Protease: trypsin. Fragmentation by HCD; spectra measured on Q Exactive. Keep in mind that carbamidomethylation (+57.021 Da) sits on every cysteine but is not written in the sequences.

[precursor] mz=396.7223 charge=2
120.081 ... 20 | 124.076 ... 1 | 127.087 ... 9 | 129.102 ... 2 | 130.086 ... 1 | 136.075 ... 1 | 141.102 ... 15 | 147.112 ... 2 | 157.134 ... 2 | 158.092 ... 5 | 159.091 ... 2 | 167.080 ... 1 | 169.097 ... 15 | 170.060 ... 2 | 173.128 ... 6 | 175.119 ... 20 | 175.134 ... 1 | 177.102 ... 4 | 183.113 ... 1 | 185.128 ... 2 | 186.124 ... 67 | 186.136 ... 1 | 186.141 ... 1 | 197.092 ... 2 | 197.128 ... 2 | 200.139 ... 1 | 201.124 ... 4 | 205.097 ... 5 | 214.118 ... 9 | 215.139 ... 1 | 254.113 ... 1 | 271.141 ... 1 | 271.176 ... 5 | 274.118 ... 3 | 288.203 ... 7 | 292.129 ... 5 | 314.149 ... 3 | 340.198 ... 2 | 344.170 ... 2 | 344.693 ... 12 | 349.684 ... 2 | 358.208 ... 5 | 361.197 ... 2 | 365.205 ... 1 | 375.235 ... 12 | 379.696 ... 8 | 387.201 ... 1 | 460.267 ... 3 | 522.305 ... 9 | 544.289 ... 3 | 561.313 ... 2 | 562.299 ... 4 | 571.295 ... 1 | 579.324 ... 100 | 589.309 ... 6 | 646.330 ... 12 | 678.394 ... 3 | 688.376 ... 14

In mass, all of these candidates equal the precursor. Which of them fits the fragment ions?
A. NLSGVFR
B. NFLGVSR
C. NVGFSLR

Option: C; peptide: NVGFSLR. b and y ions with a match: 2 for A, 2 for B and 8 for C.

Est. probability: 0.99
Fragment matches:
- y5, 579.324
- a2, 186.124
- Imm-F, 120.081
- y1, 175.119
- y3, 375.235
- b2, 214.118
- y4, 522.305
- y2, 288.203
- internal-SL-CO, 173.128
- internal-GFS, 292.129
- y1-NH3, 158.092
- y3-NH3, 358.208
- y2-NH3, 271.176
- internal-GF, 205.097
- internal-GF-CO, 177.102
- y5-NH3, 562.299
- internal-SL, 201.124
- internal-GFS-H2O, 274.118
- y6, 678.394
- y5-H2O, 561.313
- b2-NH3, 197.092
- b3, 271.141
- b3-NH3, 254.113
- internal-SL-H2O, 183.113